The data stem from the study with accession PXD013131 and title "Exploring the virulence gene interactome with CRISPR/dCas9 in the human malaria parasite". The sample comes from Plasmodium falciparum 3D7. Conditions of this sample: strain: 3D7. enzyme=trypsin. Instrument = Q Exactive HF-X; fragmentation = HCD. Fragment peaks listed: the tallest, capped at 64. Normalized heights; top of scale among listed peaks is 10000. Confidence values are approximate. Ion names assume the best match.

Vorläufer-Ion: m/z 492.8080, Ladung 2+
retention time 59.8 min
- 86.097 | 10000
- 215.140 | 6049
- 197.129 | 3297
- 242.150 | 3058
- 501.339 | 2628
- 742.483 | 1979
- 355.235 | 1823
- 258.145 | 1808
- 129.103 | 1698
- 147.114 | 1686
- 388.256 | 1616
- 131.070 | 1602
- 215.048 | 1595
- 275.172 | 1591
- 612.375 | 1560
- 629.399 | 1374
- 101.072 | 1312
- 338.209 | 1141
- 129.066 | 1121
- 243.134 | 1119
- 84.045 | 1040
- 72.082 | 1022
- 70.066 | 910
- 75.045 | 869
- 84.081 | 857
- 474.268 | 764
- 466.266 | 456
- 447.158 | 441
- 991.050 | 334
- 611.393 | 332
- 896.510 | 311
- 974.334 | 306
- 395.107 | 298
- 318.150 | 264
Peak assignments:
m/z 147.114: y1 +K
m/z 275.172: y2 +Q
m/z 388.256: y3 +L
m/z 501.339: y4 +L
m/z 629.399: y5 +Q
m/z 742.483: y6 +L
m/z 243.134: b2 +EI
m/z 129.103: y1-H2O
m/z 258.145: y2-NH3
m/z 612.375: y5-NH3
m/z 338.209: b3-H2O
m/z 466.266: b4-H2O
m/z 215.140: a2
m/z 242.150: internal-LQ
m/z 355.235: internal-ILQ
m/z 84.045: immonium E-H2O
m/z 84.081: immonium K-NH3
m/z 86.097: immonium L/I
m/z 101.072: immonium Q
Proposed peptide: EILQLLQK
Est. probability: 99%
Other contenders: none
Molecular formula: C45H81N11O13; Calculated monoisotopic mass: 983.6015 Da; Precursor error: -0.1 ppm; Explained intensity: 76%; Species: Plasmodium falciparum; Stretches of unproven order: E1-I2